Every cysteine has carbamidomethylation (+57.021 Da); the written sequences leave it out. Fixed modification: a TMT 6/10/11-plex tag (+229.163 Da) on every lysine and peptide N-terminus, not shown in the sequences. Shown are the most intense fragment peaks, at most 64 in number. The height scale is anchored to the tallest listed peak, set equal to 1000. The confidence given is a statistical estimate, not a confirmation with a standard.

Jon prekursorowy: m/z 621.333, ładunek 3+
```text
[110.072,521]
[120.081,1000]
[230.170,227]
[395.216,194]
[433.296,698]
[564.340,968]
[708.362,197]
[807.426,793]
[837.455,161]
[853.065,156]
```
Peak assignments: 120.081 [imm. F] | 230.170 [intact tag] | 433.296 [y2] | 564.340 [y3] | 708.362 [b4] | 807.426 [b5] | 837.455 [y5]
Candidate peptides:
1. M[Oxidation]VMTVFACLMGK: low, 60%
2. MVM[Oxidation]TVFACLMGK: very low, 30%
The doubt is over which residue is modified.
Measured neutral mass: 1860.977 Da

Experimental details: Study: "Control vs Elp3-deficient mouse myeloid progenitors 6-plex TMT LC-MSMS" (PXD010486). The sample was sourced from Mus musculus. Recorded for this sample: material: bone marrow myeloid progenitor cells (Lineage- Sca1- Kit+); genotypes mixed: control (Elp3 floxed) and Elp3-deficient (Elp3 floxed vav-iCre), 3 each. Protease for the digest: trypsin. The spectra were recorded on Q Exactive.